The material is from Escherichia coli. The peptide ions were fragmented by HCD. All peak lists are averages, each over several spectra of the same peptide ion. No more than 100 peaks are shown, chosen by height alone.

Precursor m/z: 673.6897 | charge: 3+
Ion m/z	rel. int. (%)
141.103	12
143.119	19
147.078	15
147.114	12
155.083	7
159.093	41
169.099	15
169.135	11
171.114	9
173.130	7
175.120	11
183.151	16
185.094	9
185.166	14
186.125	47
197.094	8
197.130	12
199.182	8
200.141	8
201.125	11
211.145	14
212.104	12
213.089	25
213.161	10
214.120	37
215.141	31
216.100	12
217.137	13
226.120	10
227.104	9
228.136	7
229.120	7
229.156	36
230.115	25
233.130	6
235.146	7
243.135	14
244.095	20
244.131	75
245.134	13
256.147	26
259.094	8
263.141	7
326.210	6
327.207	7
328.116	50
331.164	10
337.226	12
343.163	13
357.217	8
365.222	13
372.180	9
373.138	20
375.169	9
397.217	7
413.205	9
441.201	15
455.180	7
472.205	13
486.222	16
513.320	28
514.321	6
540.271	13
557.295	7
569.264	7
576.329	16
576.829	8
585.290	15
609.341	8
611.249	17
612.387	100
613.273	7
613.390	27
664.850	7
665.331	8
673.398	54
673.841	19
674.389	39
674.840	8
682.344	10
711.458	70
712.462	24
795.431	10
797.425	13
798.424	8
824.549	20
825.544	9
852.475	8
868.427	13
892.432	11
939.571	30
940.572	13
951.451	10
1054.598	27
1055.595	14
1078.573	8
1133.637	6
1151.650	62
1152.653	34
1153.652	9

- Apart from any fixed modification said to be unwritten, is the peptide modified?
  No modifications to list.

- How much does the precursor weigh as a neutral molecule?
  Using (m/z − 1.00728) × 3, the mass is 2018.047 Da.

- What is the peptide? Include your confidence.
  VNEELPWPDDLVVRLPQ (very high)

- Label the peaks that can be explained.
  147.078 is y1+; 244.131 is y2+; 357.217 is y3+; 513.320 is y4+; 612.387 is y5+; 711.458 is y6+; 824.549 is y7+; 939.571 is y8+; 1054.598 is y9+; 1151.650 is y10+; 576.329 is y10++; 214.120 is b2+; 343.163 is b3+; 472.205 is b4+; 585.290 is b5+; 682.344 is b6+; 868.427 is b7+; 226.120 is y2-H2O+; 227.104 is y2-NH3+; 1133.637 is y10-H2O+; 197.094 is b2-NH3+; 455.180 is b4-NH3+; 186.125 is a2+; 557.295 is a5+; 183.151 is int(LP-CO); 185.094 is int(PD-CO); 185.166 is int(LV-CO); 201.125 is int(DL-CO); 211.145 is int(LP); 213.089 is int(PD); 213.161 is int(LV); 215.141 is int(EL-CO); 216.100 is int(NE-CO); 229.120 is int(DL); 243.135 is int(EL); 244.095 is int(NE); 259.094 is int(EE); 328.116 is int(PDD); 372.180 is int(EEL); 373.138 is int(NEE); 441.201 is int(PDDL); 486.222 is int(NEEL); 540.271 is int(PDDLV); 611.249 is int(PWPDD); 159.093 is imm. W; 245.134 is y2+ M+1; 514.321 is y4+ M+1; 576.829 is y10++ M+1; 613.390 is y5+ M+1; 712.462 is y6+ M+1; 825.544 is y7+ M+1; 940.572 is y8+ M+1; 1055.595 is y9+ M+1; 1152.653 is y10+ M+1; 1153.652 is y10+ M+2